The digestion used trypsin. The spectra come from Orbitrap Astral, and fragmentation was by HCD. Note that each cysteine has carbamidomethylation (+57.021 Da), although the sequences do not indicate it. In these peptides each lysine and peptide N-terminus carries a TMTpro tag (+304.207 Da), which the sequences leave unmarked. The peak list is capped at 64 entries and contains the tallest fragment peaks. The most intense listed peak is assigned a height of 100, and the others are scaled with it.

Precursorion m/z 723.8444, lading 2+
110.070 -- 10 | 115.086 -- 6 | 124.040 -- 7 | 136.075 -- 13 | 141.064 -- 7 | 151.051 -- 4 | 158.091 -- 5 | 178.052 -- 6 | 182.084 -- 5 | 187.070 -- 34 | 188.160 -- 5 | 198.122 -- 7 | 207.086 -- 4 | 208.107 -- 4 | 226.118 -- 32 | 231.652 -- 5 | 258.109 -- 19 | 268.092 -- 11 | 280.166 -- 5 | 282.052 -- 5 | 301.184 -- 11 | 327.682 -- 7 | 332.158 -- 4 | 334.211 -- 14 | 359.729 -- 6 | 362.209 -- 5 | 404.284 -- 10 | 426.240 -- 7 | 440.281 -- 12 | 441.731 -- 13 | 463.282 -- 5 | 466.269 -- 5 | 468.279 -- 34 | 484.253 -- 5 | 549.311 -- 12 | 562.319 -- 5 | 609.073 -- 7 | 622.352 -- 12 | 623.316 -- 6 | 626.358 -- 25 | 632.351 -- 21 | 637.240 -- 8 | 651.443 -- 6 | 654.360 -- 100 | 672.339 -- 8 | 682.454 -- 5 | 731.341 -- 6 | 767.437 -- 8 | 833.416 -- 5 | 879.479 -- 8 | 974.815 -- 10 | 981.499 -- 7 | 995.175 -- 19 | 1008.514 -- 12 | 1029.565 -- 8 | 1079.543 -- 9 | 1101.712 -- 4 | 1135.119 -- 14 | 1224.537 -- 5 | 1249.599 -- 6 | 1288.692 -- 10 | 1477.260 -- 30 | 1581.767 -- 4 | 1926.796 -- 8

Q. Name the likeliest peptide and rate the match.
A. YWPQEAGEY (99%)

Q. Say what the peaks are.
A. [(654.360, "b2"), (468.279, "b1"), (626.358, "a2"), (258.109, "EAG internal"), (136.075, "imm(Y)"), (1008.514, "b5"), (440.281, "a1"), (1079.543, "b6"), (879.479, "b4"), (182.084, "y1")]

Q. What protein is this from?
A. Filamin-A (FLNA, P21333), residues 635 to 643.

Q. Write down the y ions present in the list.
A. y1.

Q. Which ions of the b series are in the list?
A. b1, b2, b4, b5 and b6.

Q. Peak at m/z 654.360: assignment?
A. For m/z 654.360, the assignment is b2: the first 2 residues (YW), charge 1+.